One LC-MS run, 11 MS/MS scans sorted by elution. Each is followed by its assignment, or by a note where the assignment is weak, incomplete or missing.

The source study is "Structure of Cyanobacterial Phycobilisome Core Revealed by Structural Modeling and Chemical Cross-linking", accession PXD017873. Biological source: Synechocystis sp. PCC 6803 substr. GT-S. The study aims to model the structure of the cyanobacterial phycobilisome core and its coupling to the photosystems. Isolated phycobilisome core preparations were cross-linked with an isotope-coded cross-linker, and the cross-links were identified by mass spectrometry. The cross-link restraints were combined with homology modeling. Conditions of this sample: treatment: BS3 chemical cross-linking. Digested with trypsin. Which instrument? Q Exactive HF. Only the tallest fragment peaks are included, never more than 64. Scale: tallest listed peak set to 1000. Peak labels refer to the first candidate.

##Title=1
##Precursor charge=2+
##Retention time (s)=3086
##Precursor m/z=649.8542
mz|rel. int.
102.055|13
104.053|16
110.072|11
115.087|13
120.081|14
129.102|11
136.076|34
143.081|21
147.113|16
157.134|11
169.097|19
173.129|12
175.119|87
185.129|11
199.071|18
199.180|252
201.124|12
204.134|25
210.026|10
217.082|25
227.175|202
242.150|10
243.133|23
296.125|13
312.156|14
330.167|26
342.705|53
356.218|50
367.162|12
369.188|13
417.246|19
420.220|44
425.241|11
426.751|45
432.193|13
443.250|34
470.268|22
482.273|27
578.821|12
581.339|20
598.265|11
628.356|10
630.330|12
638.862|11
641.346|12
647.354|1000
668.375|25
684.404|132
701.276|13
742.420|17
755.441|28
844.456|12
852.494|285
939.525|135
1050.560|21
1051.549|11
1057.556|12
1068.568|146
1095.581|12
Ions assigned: 115.087 [a1], 129.102 [y1-H2O], 143.081 [b1], 147.113 [y1], 204.134 [y2], 242.150 [b2], 578.821 [y11^2], 641.346 [p-NH3^2], 668.375 [y6-NH3], 742.420 [y7], 1057.556 [y10], 1095.581 [b10]
Top candidate: (carb)-VVDSLGRPIDGK
Assignment confidence: 30%
Measured neutral mass: 1297.694 Da

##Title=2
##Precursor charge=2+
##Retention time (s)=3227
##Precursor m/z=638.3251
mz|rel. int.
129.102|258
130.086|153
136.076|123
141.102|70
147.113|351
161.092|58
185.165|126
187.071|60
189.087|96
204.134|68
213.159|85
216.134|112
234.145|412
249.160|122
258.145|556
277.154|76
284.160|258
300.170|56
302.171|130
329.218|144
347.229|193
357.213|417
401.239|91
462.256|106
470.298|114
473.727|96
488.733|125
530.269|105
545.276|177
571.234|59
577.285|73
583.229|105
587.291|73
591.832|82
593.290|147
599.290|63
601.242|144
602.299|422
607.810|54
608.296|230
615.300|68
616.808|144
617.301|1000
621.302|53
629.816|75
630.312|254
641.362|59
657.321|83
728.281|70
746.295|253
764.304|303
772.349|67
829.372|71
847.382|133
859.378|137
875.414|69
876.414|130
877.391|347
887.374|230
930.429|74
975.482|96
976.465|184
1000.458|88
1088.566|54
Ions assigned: 129.102 [y1-H2O], 130.086 [y1-NH3], 136.076 [imm Y], 147.113 [y1], 161.092 [a2], 189.087 [b2], 216.134 [y2-H2O], 234.145 [y2], 284.160 [b3-H2O], 302.171 [b3], 329.218 [y3-H2O], 347.229 [y3], 401.239 [b4], 462.256 [y4], 629.816 [p-NH3^2], 875.414 [y7]
Top candidate: STLVIYDDLSK, carrying a sodium ion in place of a proton (+21.982 Da) at an undetermined site
Assignment confidence: 90%
Measured neutral mass: 1274.636 Da

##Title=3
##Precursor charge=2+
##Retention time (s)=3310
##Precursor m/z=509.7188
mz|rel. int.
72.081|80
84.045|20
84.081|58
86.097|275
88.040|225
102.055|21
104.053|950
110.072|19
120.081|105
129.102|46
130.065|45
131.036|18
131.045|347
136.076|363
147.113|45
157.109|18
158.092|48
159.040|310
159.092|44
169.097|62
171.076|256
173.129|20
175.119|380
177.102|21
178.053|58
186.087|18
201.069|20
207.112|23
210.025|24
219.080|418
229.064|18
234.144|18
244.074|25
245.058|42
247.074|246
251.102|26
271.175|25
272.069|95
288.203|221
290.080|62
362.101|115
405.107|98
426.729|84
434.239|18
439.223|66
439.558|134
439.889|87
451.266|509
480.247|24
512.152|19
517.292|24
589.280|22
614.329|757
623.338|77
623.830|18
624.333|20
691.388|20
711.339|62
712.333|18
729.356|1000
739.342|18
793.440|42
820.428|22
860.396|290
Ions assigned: 86.097 [imm L/I], 88.040 [imm D], 104.053 [imm M], 131.045 [a1], 136.076 [imm Y], 157.109 [y1-H2O], 158.092 [y1-NH3], 159.040 [b1], 175.119 [y1], 219.080 [internal MD-CO], 247.074 [internal MD], 271.175 [y2-NH3], 272.069 [b2-H2O], 288.203 [y2], 290.080 [b2], 405.107 [b3], 434.239 [y3-NH3], 451.266 [y3], 614.329 [y4], 711.339 [y5-H2O], 712.333 [y5-NH3], 729.356 [y5], 860.396 [y6]
Top candidate: (carb)-DMDYYLR
Assignment confidence: 90%
Mods: carbamylation on the N-terminus; Measured neutral mass: 1017.423 Da

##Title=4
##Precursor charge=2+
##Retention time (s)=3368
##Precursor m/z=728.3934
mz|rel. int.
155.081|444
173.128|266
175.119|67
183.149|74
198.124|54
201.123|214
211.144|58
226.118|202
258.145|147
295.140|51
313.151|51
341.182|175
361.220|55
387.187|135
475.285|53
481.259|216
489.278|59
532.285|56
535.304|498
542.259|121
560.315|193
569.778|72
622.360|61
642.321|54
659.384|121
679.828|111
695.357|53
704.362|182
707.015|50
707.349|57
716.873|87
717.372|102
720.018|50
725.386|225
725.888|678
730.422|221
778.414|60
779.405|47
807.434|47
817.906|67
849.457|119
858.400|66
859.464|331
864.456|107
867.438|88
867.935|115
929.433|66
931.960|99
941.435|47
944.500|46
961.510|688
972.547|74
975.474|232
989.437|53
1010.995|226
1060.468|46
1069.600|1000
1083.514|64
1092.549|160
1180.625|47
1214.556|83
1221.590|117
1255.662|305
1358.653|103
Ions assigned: 173.128 [a2], 175.119 [y1], 201.123 [b2], 258.145 [b3], 361.220 [y3], 387.187 [b4], 489.278 [y4], 535.304 [y10^2], 560.315 [y5], 659.384 [y6], 730.422 [y7], 859.464 [y8], 972.547 [y9], 1069.600 [y10], 1180.625 [y11-H2O], 1255.662 [y12]
Top candidate: SLGT(fo)PIEAVAQSVR
Assignment confidence: 90%
Mods: formylation on T4; Measured neutral mass: 1454.772 Da

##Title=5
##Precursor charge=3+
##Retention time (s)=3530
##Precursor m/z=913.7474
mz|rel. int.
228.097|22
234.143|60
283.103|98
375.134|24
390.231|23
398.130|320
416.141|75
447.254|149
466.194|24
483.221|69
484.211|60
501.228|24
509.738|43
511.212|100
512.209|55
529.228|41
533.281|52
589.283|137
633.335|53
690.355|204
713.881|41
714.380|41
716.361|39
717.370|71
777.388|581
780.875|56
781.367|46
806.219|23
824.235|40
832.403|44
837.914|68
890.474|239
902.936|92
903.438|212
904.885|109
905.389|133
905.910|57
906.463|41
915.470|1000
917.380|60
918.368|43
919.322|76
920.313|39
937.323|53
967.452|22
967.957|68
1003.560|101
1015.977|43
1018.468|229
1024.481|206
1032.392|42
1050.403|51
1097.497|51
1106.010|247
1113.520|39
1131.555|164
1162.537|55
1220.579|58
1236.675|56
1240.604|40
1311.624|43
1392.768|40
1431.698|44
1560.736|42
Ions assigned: 234.143 [y2], 283.103 [b3-H2O], 375.134 [internal NEM], 398.130 [b4-H2O], 416.141 [b4], 501.228 [y9-NH3^2], 509.738 [y9^2], 511.212 [b5-H2O], 529.228 [b5], 589.283 [y5], 716.361 [y13^2], 717.370 [y6], 780.875 [y14^2], 832.403 [y7], 902.936 [y16^2], 903.438 [y8], 967.452 [y17^2], 1015.977 [y18-NH3^2], 1018.468 [y9], 1024.481 [y18^2], 1097.497 [y19-NH3^2], 1106.010 [y19^2], 1131.555 [y10], 1162.537 [y20^2], 1431.698 [y13], 1560.736 [y14]
Top candidate: EGNDLYNEMIESNVIN(deam)ADKPEESK
Assignment confidence: 99%
Mods: deamidation on N16; Measured neutral mass: 2738.220 Da

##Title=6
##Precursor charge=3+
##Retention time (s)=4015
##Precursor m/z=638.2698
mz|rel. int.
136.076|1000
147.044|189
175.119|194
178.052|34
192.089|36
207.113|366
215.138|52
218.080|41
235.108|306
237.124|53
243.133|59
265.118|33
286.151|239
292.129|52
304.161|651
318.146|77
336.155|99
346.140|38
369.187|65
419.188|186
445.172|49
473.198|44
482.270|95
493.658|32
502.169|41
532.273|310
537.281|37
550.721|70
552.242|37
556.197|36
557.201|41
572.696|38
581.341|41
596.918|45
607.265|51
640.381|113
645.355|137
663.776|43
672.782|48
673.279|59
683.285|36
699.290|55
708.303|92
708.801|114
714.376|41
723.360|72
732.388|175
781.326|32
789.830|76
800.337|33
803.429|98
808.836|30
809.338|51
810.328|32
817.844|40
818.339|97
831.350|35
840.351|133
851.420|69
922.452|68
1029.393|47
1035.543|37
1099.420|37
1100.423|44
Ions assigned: 136.076 [imm Y], 175.119 [y1], 207.113 [a2], 235.108 [b2], 237.124 [internal TY-CO], 265.118 [internal TY], 286.151 [y2-H2O], 304.161 [y2], 318.146 [b3-H2O], 336.155 [b3], 419.188 [y3], 532.273 [y4], 552.242 [b5-H2O], 645.355 [y5], 683.285 [b6-H2O], 714.376 [y6-H2O], 732.388 [y6], 803.429 [y7], 1099.420 [y10], 1100.423 [y10 M+1]
Top candidate: YATYAMLAGDASILDER + an iron(III) ion in place of three protons (+52.911 Da) (site open)
Assignment confidence: 90%
Measured neutral mass: 1911.788 Da

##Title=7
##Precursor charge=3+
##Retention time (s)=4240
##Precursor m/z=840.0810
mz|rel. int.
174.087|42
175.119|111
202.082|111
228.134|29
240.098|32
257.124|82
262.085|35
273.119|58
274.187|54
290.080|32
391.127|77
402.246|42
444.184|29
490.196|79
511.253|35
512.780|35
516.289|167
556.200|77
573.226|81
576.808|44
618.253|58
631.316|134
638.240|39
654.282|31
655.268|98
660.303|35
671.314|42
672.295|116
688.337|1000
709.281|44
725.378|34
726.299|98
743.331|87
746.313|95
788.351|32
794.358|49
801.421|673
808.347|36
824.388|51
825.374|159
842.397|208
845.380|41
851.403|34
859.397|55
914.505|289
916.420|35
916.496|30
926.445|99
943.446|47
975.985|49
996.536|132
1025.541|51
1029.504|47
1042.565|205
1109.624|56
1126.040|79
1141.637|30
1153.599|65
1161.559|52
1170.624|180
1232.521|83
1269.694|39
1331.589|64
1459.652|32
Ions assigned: 511.253 [y4], 725.378 [y6], 746.313 [b8-CH4SO], 996.536 [y9], 1109.624 [y10]
Top candidate: MTAM(ox)SNASDNAGQLIGTLTLSYNK at M+1
Assignment confidence: 25%
Alternatives: M(ox)TAMSNASDNAGQLIGTLTLSYNK at M+1 [25%]
Measured neutral mass: 2517.221 Da (M+1 peak)

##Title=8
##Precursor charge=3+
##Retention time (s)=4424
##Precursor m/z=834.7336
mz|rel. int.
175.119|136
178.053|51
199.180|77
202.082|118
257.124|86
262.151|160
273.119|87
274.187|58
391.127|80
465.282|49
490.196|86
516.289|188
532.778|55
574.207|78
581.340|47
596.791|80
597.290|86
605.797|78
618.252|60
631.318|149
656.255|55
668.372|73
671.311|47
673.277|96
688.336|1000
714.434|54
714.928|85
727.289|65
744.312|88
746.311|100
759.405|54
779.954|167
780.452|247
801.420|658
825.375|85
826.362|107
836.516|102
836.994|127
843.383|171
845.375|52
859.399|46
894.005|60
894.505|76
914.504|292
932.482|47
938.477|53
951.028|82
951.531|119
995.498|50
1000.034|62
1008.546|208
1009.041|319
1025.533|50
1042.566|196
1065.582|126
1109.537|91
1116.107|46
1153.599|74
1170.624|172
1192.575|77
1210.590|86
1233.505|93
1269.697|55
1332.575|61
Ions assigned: 175.119 [y1], 202.082 [b2], 257.124 [internal QQ], 273.119 [b3], 274.187 [y2], 391.127 [internal TC(cam)E], 490.196 [internal VTC(cam)E], 516.289 [y4], 574.207 [b6], 631.318 [y5], 656.255 [b7-NH3], 671.311 [y6-NH3], 673.277 [b7], 688.336 [y6], 727.289 [b8-NH3], 744.312 [b8], 801.420 [y7], 825.375 [b9-H2O], 826.362 [b9-NH3], 843.383 [b9], 914.504 [y8], 1025.533 [y9-NH3], 1042.566 [y9], 1153.599 [y10-NH3], 1170.624 [y10], 1233.505 [b12], 1269.697 [y11], 1332.575 [b13]
Top candidate: NSAGN(deam)EVAVTC(cam)EVQQLLGDNQVR
Assignment confidence: 95%
Mods: deamidation on N5 and carbamidomethylation on C11; Measured neutral mass: 2501.179 Da

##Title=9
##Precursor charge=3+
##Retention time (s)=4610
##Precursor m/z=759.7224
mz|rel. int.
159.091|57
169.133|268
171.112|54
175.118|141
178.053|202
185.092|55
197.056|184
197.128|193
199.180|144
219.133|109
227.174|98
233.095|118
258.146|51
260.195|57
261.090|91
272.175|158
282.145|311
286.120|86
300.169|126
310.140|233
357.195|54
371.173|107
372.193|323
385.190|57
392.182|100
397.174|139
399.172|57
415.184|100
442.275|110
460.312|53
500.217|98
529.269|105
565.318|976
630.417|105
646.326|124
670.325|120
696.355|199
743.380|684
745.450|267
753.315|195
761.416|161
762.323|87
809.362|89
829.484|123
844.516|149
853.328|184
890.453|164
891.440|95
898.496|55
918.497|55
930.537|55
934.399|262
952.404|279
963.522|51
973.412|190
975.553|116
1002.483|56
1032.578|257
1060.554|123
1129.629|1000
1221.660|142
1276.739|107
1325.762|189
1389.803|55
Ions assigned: 169.133 [internal VP-CO], 171.112 [internal AV], 197.128 [internal VP], 233.095 [a2], 260.195 [y2], 261.090 [b2], 286.120 [internal PGM], 385.190 [internal VPGM], 460.312 [y4], 500.217 [internal PGMVD], 565.318 [y11^2], 630.417 [y6], 745.450 [y7], 761.416 [y15-NH3^2], 844.516 [y8], 853.328 [b7], 918.497 [y18-H2O^2], 934.399 [b8-H2O], 952.404 [b8], 975.553 [y9], 1032.578 [y10], 1129.629 [y11], 1325.762 [y13]
Top candidate: EMYN(deam)SLNVPVPGMVDAVTVLK
Assignment confidence: 50%
Alternatives: EMYNSLN(deam)VPVPGMVDAVTVLK [45%]
Measured neutral mass: 2276.145 Da

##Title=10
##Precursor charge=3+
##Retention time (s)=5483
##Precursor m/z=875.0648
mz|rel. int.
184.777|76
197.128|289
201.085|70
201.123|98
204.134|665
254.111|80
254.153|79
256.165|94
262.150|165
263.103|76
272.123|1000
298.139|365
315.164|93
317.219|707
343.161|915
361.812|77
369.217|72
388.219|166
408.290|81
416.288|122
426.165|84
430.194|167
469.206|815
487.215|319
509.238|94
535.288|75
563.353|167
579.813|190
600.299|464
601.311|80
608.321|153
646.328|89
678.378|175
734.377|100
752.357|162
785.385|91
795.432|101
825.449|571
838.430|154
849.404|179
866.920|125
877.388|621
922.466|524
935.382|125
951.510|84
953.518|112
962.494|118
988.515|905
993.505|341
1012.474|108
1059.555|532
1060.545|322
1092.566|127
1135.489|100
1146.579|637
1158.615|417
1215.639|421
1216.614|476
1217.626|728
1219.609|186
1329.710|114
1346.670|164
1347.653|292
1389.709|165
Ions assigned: 201.085 [internal AE], 204.134 [y2], 254.111 [b2-H2O], 263.103 [internal FD], 272.123 [b2], 315.164 [a3], 317.219 [y3], 343.161 [b3], 416.288 [y4], 426.165 [internal YFD], 430.194 [b4], 469.206 [b5-H2O], 487.215 [b5], 509.238 [internal FDFV], 563.353 [y5], 600.299 [b6], 678.378 [y6], 825.449 [y7], 988.515 [y8], 1059.555 [y9], 1146.579 [y10], 1217.626 [y11], 1346.670 [y12]
Top candidate: (carb)-EVASGLMSSDDAAEASAYFDFVIGK
Assignment confidence: 90%
Mods: carbamylation on the N-terminus; Measured neutral mass: 2622.173 Da

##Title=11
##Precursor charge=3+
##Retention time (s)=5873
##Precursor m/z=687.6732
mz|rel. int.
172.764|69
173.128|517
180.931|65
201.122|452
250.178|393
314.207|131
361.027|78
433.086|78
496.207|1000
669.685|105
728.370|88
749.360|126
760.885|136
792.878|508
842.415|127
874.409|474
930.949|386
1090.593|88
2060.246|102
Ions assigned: no ion series assigned
Top candidate: no confident match
Measured neutral mass: 2059.998 Da